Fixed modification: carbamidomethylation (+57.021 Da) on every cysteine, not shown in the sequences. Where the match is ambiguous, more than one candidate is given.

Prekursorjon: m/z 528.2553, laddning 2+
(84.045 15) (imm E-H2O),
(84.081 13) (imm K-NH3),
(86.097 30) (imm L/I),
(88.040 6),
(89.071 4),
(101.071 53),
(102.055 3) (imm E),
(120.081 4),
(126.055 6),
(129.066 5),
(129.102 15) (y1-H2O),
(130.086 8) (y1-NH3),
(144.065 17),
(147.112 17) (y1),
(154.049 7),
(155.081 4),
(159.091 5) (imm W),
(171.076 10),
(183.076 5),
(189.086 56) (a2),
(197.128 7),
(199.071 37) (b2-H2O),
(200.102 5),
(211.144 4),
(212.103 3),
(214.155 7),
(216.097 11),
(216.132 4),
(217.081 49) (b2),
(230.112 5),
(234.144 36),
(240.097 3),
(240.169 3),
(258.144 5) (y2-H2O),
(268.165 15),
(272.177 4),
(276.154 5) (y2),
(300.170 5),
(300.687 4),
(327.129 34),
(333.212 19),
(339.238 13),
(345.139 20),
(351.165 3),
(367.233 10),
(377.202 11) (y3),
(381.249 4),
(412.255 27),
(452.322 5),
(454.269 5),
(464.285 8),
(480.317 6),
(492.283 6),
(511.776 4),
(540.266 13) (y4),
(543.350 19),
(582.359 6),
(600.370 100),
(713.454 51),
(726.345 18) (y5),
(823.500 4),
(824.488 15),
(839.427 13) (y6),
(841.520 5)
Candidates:
- SELWYTEK, 99%
Mods: none
Calculated mass: 1054.4971 Da
Mass error: -1.0 ppm
Protein match: Polyamine aminopropyltransferase (speE, A0ABN3ZF21)
Species: Bacillus atrophaeus

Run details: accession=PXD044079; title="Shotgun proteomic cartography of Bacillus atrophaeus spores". In terms of species, the sample is from Bacillus atrophaeus ATCC 9372. The sample: strain: ATCC 9372; material: spores; extract: SDS-PAGE single band, trypsin digest. The peptides result from digestion with trypsin. MS/MS acquired on Q Exactive HF.